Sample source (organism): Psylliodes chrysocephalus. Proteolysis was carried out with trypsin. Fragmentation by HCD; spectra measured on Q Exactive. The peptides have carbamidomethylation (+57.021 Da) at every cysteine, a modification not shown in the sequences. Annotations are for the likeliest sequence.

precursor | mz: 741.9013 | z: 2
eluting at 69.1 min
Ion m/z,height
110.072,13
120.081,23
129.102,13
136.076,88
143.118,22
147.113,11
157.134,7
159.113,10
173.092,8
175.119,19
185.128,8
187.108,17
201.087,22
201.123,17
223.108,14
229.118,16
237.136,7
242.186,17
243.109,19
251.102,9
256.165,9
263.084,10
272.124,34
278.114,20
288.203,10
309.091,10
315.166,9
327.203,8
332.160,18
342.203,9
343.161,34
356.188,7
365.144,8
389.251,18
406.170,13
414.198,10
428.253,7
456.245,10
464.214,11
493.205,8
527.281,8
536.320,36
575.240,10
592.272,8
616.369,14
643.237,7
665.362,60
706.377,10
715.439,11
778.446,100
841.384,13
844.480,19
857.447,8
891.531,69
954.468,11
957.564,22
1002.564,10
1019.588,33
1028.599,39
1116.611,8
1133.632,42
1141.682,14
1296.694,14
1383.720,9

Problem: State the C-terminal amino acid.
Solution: Arginine [R].

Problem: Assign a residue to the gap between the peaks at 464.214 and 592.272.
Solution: Observed 128.058, residue mass 128.059, matched to glutamine (Q).

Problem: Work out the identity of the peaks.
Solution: imm. F at 120.081, imm. Y at 136.076, a2 at 159.113, y1 at 175.119, b2 at 187.108, SY-CO internal at 223.108, NQ internal at 243.109, SY internal at 251.102, YN internal at 278.114, y2 at 288.203, b3-H2O at 332.160, SYN internal at 365.144, y3 at 389.251, YNQ internal at 406.170, b4 at 464.214, SYNQ internal at 493.205, y4 at 536.320, b5-NH3 at 575.240, b5 at 592.272, y5 at 665.362, y6 at 778.446, y7 at 891.531, y8-NH3 at 1002.564, y8 at 1019.588, y9-NH3 at 1116.611, y9 at 1133.632, y10 at 1296.694, y11 at 1383.720

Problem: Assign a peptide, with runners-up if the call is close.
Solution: VSYNQLLEFTLR
Assignment confidence: 99%
Another precursor seems to contribute: AEAAIAIEVGEALVK (2+, m/z 742.43): y1 at 147.113, b2 at 201.087, b3 at 272.124, b4 at 343.161, b5 at 456.245, b6 at 527.281, y6 at 616.369, y7 at 715.439, y8 at 844.480, y9 at 957.564, y10 at 1028.599, y11 at 1141.682